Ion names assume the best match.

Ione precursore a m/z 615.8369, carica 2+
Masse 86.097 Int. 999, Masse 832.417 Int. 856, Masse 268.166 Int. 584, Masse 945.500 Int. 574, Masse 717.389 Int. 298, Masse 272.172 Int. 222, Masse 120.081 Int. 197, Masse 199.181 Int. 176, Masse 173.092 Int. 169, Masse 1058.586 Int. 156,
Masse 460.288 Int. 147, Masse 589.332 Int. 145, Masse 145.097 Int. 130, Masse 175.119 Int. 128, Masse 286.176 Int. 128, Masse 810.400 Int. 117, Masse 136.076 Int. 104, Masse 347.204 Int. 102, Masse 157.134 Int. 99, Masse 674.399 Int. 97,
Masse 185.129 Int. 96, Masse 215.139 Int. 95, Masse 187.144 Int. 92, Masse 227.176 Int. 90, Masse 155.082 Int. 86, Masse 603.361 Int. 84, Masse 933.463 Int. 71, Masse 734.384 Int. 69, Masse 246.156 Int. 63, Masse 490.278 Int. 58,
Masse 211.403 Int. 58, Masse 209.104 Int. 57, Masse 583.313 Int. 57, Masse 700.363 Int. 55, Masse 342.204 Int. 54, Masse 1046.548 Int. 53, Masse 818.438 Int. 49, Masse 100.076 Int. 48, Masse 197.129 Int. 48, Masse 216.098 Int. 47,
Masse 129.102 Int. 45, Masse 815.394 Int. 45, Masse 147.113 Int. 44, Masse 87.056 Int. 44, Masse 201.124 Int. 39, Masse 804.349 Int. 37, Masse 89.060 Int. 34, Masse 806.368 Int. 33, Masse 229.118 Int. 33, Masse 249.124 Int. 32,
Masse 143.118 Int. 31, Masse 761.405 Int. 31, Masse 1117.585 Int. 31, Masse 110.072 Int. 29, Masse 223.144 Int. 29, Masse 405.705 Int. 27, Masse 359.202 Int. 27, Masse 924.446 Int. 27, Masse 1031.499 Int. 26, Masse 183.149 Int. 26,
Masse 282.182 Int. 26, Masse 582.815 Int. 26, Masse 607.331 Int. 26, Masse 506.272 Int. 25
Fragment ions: 86.097 Imm-L/I; 832.417 y7; 268.166 b3-H2O; 945.500 y8; 717.389 y6; 199.181 internal LL-CO; 173.092 b2; 1058.586 y9; 460.288 y4; 589.332 y5; 145.097 a2; 175.119 y1; 286.176 b3; 347.204 y3; 215.139 internal TL; 187.144 internal TL-CO; 227.176 internal LL; 155.082 b2-H2O; 246.156 y2; 700.363 y6-NH3; 342.204 internal LLD; 197.129 internal TL-H2O; 815.394 y7-NH3; 201.124 internal LD-CO; 229.118 internal LD; 359.202 y6++; 607.331 precursor-NH3++
Candidate sequences:
  ATLLDQELTAR [near certain, 99%]
PTMs: none; Calculated monoisotopic mass: 1229.6616 Da; Explained intensity: 71%; Backbone bonds with an ion: 9 of 10; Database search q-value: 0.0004; From protein: Prenyl transferase (preA, P72580); Location: 59-69; Observed mass: 1229.659 Da; Residues whose order the peaks leave open: A1-T2

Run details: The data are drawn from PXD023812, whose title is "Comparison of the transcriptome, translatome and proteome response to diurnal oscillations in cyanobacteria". Taxonomy: Synechocystis sp. PCC 6803 substr. GT-I. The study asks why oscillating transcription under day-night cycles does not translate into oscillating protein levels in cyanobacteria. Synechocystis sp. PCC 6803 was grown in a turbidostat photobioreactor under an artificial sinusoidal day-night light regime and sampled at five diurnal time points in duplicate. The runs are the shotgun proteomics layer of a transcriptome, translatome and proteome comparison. Conditions of this sample: strain: PCC 6803 substrain GT-I; material: cells; medium: BG-11; setting: turbidostat photobioreactor, artificial day-night light regime, 7% CO2. Digested with trypsin. Recorded with HCD fragmentation (instrument: Q Exactive HF).